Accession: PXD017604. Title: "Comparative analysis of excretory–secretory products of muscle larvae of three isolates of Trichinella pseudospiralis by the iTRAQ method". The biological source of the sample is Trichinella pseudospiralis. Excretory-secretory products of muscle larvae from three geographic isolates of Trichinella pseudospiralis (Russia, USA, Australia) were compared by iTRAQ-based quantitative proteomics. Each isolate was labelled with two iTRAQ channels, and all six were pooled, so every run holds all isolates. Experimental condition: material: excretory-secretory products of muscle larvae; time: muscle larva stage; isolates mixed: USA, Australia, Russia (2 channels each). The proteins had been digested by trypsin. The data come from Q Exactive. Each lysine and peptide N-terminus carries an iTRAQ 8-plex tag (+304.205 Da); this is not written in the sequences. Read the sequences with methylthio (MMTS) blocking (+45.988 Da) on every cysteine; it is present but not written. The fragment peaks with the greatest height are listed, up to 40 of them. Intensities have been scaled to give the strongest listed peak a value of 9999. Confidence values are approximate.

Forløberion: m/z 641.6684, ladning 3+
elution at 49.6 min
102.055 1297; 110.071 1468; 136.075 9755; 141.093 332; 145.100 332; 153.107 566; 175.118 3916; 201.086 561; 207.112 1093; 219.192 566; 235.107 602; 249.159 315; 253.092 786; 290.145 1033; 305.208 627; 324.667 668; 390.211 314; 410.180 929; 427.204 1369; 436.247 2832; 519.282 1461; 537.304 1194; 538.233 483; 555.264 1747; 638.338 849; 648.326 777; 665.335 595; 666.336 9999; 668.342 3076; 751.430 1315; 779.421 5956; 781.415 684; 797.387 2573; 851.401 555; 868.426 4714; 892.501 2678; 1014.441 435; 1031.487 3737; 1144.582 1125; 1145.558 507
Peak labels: [(175.12, "y1 +R"), (290.15, "y2 +D"), (427.20, "y3 +H"), (555.26, "y4 +Q"), (668.34, "y5 +L"), (797.39, "y6 +E"), (868.43, "y7 +A"), (1031.49, "y8 +Y"), (1144.58, "y9 +L"), (436.25, "b1 +M"), (537.30, "b2 +T"), (666.34, "b3 +E"), (779.42, "b4 +L"), (892.50, "b5 +L"), (410.18, "y3-NH3"), (538.23, "y4-NH3"), (851.40, "y7-NH3"), (519.28, "b2-H2O"), (648.33, "b3-H2O"), (638.34, "a3"), (751.43, "a4"), (201.09, "internal AE"), (207.11, "internal YA-CO"), (235.11, "internal YA"), (253.09, "internal HD"), (102.06, "E immonium"), (110.07, "H immonium"), (136.08, "Y immonium")]
Candidates: {"MTELLYAELQHDR": 0.99}
Mods: only the fixed ones; Chemical formula: C77[13C]7H135N22[15N]O26S; Calculated mass: 1921.9875 Da; Share of listed intensity explained: 92%